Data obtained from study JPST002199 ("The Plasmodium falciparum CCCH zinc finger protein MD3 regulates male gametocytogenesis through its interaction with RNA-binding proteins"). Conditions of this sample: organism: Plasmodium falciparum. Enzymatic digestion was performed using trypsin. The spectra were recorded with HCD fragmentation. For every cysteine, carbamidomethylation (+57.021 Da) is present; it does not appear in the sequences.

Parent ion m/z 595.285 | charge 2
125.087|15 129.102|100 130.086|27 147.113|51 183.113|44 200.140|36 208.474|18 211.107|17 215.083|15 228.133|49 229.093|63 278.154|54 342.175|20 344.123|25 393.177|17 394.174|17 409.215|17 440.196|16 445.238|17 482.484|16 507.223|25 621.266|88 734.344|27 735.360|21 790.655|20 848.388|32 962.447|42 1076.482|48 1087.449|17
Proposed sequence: INNNINNDMK - very strong, 99%
Elemental formula: C47H80N16O18S
Explained intensity: 73%
Order not fixed by the main ion series: none
Fragment ions: 147.113 [y(1)], 278.154 [y(2)], 393.177 [y(3)], 507.223 [y(4)], 621.266 [y(5)], 734.344 [y(6)], 848.388 [y(7)], 962.447 [y(8)], 1076.482 [y(9)], 228.133 [b(2)], 342.175 [b(3)], 129.102 [y(1)-H2O], 130.086 [y(1)-NH3], 211.107 [b(2)-NH3], 200.140 [a(2)], 229.093 [int. NN]